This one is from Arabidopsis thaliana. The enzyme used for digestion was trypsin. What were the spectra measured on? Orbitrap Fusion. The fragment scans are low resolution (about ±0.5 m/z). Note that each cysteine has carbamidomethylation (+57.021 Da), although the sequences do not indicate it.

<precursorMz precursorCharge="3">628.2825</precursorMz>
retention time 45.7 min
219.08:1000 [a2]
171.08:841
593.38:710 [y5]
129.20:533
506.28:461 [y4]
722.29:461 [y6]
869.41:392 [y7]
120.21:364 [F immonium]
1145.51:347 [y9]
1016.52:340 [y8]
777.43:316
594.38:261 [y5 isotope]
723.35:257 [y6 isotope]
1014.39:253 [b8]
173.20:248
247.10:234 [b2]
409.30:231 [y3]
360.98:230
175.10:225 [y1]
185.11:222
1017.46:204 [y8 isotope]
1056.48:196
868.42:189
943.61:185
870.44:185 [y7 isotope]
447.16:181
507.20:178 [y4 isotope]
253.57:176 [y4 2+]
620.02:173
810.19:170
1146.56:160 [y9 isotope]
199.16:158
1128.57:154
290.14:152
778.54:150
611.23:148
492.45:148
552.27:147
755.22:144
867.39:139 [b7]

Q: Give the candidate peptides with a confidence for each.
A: DMESFKEFFESPSFR, probability 99%

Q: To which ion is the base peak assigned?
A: That peak, m/z 219.08, is a2: the first 2 residues (DM), charge 1+, minus CO.